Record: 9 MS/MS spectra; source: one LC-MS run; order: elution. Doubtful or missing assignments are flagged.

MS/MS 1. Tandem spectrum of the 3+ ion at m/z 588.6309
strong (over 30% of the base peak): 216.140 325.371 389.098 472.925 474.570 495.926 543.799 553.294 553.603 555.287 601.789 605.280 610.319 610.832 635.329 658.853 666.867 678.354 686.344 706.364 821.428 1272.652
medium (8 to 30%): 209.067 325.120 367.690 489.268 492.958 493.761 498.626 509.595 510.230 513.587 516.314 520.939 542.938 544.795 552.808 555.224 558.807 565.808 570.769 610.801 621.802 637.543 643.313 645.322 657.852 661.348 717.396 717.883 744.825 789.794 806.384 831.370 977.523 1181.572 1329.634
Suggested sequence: ADGSTINQN[+0.9840]VKTTQASK
Confidence in the match: 65%
Alternative assignments: ADGSTIN[+0.9840]QNVKTTQASK - 10%
Assignments for the leading candidate:
y11++: 610.319
y12++: 666.867
y10++: 553.294
y6: 635.329
y13++: 717.396
y9++: 489.268
y12-H2O++: 657.852
y9: 977.523

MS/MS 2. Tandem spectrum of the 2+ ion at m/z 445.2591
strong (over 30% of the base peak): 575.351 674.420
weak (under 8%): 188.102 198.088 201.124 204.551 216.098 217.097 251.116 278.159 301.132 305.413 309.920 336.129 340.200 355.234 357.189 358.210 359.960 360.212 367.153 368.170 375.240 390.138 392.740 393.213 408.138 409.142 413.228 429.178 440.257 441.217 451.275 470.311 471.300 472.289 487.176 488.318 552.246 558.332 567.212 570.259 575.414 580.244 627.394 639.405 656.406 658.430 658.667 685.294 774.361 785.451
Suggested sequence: SQVSLSLR
Confidence in the match: 98%
Alternative assignments: none close
Precursor mass error: +0.9 ppm; Bond coverage: 4 of 7; From protein: VH region (VH, A2P2H1); Order not shown by the fragments: S1-Q2, S6-R8
Assignments:
y6: 674.420
y5: 575.351
y7-NH3: 785.451
y4: 488.318
y7-H2O++: 392.740
y3-NH3: 358.210
y3: 375.240
b2: 216.098
y6-H2O: 656.406
y5-NH3: 558.332
y4-H2O: 470.311
a2: 188.102
int(SL): 201.124
b2-H2O: 198.088
y4-NH3: 471.300

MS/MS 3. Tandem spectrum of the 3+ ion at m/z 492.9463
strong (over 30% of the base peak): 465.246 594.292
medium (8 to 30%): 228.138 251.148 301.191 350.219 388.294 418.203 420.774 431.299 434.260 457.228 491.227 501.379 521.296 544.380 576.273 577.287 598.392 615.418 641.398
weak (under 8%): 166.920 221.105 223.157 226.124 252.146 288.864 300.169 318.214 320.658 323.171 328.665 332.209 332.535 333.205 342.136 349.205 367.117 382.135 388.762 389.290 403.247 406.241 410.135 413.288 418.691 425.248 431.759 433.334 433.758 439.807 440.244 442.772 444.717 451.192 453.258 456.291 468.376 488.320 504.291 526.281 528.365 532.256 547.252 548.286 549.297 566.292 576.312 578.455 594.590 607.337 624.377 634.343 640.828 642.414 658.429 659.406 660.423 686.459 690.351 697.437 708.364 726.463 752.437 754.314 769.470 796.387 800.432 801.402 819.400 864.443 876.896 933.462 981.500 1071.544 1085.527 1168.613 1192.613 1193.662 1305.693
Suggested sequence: HLVDEPQNLIK[+43.0058]K
Confidence in the match: 85%
Alternative assignments: HLVDEPQNLIKK[+43.0058] - 5%
Precursor mass error: +5.0 ppm; Bond coverage: 8 of 11; Order not shown by the fragments: H1-L2, P6-Q7, K11-K12
Assignments for the leading candidate:
b5: 594.292
b4: 465.246
b2: 251.148
y2-NH3: 301.191
y5-NH3: 641.398
y3: 431.299
y4: 544.380
b3: 350.219
b5-H2O: 576.273
int(LVDE): 457.228
b7: 819.400
a5: 566.292
y5: 658.429
b3-H2O: 332.209
y7-NH3++: 433.758
a2: 223.157
y2: 318.214
b7-H2O: 801.402
y3-H2O: 413.288
y6-NH3: 769.470

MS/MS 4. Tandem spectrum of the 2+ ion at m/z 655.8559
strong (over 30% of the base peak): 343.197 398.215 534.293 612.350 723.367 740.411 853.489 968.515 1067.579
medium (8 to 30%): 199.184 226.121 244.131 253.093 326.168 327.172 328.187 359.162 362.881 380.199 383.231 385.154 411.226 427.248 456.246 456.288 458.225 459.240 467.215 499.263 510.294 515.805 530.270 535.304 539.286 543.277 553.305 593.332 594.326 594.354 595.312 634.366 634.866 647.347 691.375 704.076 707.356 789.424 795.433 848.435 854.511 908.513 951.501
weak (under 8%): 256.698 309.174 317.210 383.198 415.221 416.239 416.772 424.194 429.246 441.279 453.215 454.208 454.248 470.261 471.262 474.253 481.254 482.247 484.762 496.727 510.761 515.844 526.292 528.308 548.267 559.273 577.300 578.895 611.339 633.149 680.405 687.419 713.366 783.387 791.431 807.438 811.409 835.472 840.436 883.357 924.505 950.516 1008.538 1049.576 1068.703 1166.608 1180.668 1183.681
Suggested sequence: [+43.0058]-SLVDLQLTHNK
Confidence in the match: 85%
Alternative assignments: none close
Precursor mass error: -1.3 ppm; Bond coverage: 8 of 10; Order not shown by the fragments: H9-K11
Assignments:
y8: 968.515
y3: 398.215
y9++: 534.293
y7: 853.489
y6: 740.411
y9: 1067.579
b3: 343.197
y5: 612.350
int(LVD): 328.187
b2-H2O: 226.121
b2: 244.131
y4: 499.263
y7++: 427.248
int(VDLQ): 456.246
b4: 458.225
prec-NH3++: 647.347
y8++: 484.762
y7-H2O: 835.472
y10: 1180.668
y4-H2O: 481.254
int(DLQL): 470.261
y9-H2O: 1049.576

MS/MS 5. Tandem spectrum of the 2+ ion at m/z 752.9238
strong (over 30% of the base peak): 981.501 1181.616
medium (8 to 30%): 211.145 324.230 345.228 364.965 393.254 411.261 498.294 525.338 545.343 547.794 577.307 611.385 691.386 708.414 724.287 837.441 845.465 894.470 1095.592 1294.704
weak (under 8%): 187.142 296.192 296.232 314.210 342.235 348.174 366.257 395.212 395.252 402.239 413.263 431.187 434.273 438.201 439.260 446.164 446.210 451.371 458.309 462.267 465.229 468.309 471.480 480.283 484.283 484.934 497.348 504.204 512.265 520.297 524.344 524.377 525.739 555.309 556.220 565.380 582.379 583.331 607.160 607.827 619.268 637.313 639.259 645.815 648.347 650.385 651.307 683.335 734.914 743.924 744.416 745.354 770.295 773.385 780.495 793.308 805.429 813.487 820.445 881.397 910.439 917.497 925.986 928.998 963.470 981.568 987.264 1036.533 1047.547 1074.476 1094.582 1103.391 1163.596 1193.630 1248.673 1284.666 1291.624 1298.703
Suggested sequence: PLISLSGEYSIIGR
Confidence in the match: 99%
Alternative assignments: none close
Precursor mass error: +2.2 ppm; Bond coverage: 10 of 13; Order not shown by the fragments: P1-L2, I12-R14
Assignments:
y11: 1181.616
y9: 981.501
b6: 611.385
y12: 1294.704
b2: 211.145
b4-H2O: 393.254
y3: 345.228
b3: 324.230
y6-NH3: 691.386
y10++: 547.794
y6: 708.414
y8: 894.470
y7: 837.441
b4: 411.261
y5: 545.343
b7-H2O: 650.385
y10: 1094.582
b5: 524.344
y11-H2O: 1163.596
b10: 1047.547
prec-NH3++: 744.416
y4: 458.309
prec-H2O++: 743.924
int(LIS): 314.210
a3: 296.232

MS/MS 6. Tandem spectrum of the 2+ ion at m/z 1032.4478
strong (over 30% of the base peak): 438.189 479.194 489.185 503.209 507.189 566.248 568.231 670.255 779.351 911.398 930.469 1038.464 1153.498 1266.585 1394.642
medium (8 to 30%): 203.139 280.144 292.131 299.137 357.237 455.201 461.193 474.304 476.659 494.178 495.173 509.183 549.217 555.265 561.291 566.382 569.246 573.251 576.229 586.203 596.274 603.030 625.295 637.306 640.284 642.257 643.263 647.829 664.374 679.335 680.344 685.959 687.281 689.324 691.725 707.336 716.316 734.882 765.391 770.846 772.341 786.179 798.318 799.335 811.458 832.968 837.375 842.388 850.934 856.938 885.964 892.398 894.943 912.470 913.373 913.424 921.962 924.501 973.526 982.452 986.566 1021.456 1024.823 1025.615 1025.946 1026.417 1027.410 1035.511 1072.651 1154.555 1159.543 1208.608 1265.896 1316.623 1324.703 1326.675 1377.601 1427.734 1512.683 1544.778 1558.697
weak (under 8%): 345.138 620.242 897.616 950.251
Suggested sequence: C[+39.9949]LSYYQLDGSNTIQC[+57.0215]MK
Confidence in the match: 70%
Alternative assignments: none close
Assignments:
b4: 507.189
b4-H2O: 489.185
y9: 1038.464
y11: 1266.585
y3: 438.189
b5: 670.255
y13++: 779.351
y4: 566.248
y12: 1394.642
y10: 1153.498
b7: 911.398
a4: 479.194
y4-NH3: 549.217
y13-NH3++: 770.846
y9-NH3: 1021.456
y12-NH3: 1377.601
y5: 679.335
a5: 642.257
b8: 1026.417
b6: 798.318
y12-NH3++: 689.324

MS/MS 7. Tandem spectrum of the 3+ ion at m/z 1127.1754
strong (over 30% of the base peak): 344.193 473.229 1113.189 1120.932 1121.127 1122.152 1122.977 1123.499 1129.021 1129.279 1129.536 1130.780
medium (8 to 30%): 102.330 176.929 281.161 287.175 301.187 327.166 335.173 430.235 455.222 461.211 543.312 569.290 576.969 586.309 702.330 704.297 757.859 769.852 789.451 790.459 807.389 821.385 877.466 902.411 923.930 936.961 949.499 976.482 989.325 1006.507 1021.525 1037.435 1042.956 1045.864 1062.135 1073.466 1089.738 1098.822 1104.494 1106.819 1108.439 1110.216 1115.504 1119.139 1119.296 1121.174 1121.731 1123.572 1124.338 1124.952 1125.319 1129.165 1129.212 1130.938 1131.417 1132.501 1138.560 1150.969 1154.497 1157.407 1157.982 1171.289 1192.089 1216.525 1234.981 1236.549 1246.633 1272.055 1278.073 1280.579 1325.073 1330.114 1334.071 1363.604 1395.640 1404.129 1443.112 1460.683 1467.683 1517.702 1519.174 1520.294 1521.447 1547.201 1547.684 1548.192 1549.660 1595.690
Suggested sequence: TVMENFVAFVDKC[+57.0215]C[+57.0215]AADDKEGC[+57.0215]FVLEGPK[+43.0058]
Confidence in the match: 40%
Alternative assignments: none close
Assignments:
y3: 344.193
y4: 473.229
prec-H2O+++: 1121.174
b18++: 1037.435
y3-NH3: 327.166
b11-NH3: 1236.549
y2: 287.175
b6-H2O: 704.297
b4: 461.211
y4-H2O: 455.222
y5: 586.309
b27++: 1547.201
y5-NH3: 569.290
b7: 821.385
b28++: 1595.690
b10: 1138.560
y12-H2O++: 702.330

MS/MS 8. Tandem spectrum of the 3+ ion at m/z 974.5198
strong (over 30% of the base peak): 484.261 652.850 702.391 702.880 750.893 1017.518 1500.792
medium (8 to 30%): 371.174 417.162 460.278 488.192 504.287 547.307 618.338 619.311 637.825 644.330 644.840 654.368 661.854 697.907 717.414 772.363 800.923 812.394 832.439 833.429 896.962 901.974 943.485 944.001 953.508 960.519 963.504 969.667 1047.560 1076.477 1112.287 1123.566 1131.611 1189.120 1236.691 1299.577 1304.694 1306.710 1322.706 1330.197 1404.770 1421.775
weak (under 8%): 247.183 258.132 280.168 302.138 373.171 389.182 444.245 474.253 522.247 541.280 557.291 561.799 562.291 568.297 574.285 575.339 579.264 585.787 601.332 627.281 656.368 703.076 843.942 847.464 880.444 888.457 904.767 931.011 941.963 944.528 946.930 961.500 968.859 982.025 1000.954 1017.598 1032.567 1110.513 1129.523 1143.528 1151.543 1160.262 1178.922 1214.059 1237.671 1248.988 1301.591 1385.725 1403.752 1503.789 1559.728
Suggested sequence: GLYGIKEDVFLSVPC[+57.0215]ILGQN[+0.9840]GISDVVK
Confidence in the match: 90%
Alternative assignments: none close
Precursor mass error: +4.1 ppm; Bond coverage: 10 of 26; From protein: Lactate dehydrogenase A (LDHA, A0AC11ENG0); Order not shown by the fragments: G1-I5, K6-F10, P14-L17, G18-Q19, G21-I22, D24-K27
Assignments:
b12-H2O++: 652.850
y14++: 750.893
int(PC[+57.0215]IL): 484.261
y14: 1500.792
b13-NH3++: 702.880
y10: 1017.518
b13-H2O++: 702.391
y8: 832.439
b13: 1421.775
b11++: 618.338
b17-H2O++: 944.001
y5: 547.307
b5: 504.287
b12++: 661.854
y7: 717.414
b12: 1322.706
b12-H2O: 1304.694
y4: 460.278
int(PC[+57.0215]I): 371.174
y9-NH3: 943.485
y13-H2O: 1385.725
prec-NH3+++: 968.859
b10++: 561.799
y11-NH3++: 557.291
b13-H2O: 1403.752
y16++: 843.942
int(KED): 373.171
int(PC[+57.0215]ILG): 541.280
int(SDV): 302.138

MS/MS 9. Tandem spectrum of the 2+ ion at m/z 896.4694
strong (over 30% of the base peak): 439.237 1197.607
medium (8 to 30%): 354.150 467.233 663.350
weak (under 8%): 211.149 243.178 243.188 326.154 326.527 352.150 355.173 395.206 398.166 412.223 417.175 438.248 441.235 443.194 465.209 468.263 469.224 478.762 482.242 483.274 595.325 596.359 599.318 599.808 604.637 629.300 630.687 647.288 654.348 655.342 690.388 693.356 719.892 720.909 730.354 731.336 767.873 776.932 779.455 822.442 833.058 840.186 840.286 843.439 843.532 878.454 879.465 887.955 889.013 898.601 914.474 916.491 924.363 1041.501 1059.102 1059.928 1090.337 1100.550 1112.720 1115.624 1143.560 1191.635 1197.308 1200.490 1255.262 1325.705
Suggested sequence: C[+39.9949]PLLKPWALTFSYGR
Confidence in the match: 70%
Alternative assignments: none close
Assignments:
y10: 1197.607
a4: 439.237
b3: 354.150
b4: 467.233
y11++: 663.350
y4: 482.242
y8: 914.474
y11: 1325.705
y7: 843.439
b5: 595.325
y6: 730.354
a3: 326.154
y10++: 599.318
y9: 1100.550
y3: 395.206
y11-H2O++: 654.348
y5: 629.300
y12++: 719.892
y4-NH3: 465.209
int(PWAL): 468.263
b7 13C: 879.465
int(KPWA): 483.274
prec-NH3++: 887.955
b7: 878.454

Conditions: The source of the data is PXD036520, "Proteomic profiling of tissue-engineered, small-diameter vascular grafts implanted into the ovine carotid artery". Sample species: Ovis aries. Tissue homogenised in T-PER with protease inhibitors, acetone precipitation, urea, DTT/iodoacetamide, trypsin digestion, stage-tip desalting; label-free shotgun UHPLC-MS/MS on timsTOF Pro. Proteins were digested with trypsin. Note that the instrument was timsTOF Pro.